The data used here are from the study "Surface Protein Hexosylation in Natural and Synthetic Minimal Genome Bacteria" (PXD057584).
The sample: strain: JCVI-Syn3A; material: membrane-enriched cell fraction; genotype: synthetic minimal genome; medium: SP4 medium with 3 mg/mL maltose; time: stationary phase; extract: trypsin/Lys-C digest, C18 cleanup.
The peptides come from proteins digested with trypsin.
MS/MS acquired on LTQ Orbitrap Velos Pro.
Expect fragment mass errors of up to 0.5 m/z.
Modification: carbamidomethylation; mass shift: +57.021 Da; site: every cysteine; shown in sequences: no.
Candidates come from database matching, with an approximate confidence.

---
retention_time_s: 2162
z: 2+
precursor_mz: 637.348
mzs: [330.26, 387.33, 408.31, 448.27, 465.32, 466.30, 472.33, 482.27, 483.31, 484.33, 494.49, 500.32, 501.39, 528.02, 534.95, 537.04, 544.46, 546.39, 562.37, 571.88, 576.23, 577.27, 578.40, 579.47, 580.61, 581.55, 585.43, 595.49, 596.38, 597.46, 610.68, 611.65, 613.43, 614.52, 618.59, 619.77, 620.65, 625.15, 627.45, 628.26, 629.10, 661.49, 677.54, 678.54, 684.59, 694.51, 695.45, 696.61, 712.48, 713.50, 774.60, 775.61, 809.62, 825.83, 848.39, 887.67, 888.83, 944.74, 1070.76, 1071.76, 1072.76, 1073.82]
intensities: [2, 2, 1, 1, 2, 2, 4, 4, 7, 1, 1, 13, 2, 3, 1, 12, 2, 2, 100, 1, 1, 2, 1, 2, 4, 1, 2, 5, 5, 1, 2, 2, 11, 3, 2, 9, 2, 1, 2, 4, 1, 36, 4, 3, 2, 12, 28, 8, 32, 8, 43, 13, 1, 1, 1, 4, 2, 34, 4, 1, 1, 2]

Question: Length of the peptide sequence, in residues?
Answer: The peptide is 13 residues long.

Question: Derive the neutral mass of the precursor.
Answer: Applying (m/z − 1.00728) × 2 yields 1272.681 Da.

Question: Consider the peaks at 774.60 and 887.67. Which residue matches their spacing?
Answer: Subtraction gives 113.07, which matches the residue mass of leucine or isoleucine (L/I) (113.08).

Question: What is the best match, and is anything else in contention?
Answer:
1. NSQGILVPGGFGK 99%

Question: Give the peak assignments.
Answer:
y6: 562.37
y8: 774.60
y7: 661.49
y10: 944.74
b7: 712.48
b7-NH3: 695.45
b5: 500.32
y8 M+1: 775.61
y11++: 537.04
b7-H2O: 694.51
b6: 613.43
b7-NH3 M+1: 696.61
b7 M+1: 713.50
b5-NH3: 483.31
b6-NH3: 596.38
b6-H2O: 595.49
b5-H2O: 482.27
y12++: 580.61
b11: 1070.76
y9: 887.67
a5: 472.33
b6 M+1: 614.52
b5 M+1: 501.39
y9 M+1: 888.83
b3: 330.26
b6-NH3 M+1: 597.46
b11 M+1: 1071.76
b5-NH3 M+1: 484.33

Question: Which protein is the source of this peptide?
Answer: CTP synthase (pyrG, Q6MUA3, Mycoplasma mycoides), residues 345 to 357.